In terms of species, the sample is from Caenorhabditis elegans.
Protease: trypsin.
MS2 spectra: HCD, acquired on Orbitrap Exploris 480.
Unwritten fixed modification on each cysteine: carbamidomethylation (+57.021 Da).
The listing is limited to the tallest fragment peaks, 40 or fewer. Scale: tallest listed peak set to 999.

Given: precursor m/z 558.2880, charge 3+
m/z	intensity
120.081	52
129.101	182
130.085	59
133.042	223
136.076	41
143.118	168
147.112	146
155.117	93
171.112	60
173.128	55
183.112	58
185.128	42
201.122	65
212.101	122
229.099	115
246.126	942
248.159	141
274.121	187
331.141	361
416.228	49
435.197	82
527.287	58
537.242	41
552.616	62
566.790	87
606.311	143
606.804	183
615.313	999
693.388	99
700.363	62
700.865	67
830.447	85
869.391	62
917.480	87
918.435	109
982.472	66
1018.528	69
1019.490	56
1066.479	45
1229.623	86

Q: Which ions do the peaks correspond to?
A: 147.112 y1, 248.159 y2, 693.388 y6, 830.447 y7, 917.480 y8, 1018.528 y9, 566.790 y10²⁺, 1229.623 y11, 615.313 y11²⁺, 700.363 y13²⁺, 274.121 b2, 331.141 b3, 129.101 y1-H2O, 130.085 y1-NH3, 606.311 y11-H2O²⁺, 606.804 y11-NH3²⁺, 133.042 a1, 246.126 a2, 143.118 int(LG-CO), 171.112 int(LG), 212.101 int(PN), 537.242 int(PNTSH), 120.081 F immonium, 700.865 y13²⁺ isotope

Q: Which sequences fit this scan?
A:
- CLGIPNTSHFANITK (0.99)

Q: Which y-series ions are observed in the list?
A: y1, y2, y6, y7, y8, y9, y10, y11 and y13.

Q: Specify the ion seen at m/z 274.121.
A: The ion observed at m/z 274.121 is b2. It represents the first 2 residues (CL), charge 1+.

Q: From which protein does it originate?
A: Matrin-type domain-containing protein (prp-9, Q22469), residues 436 to 450.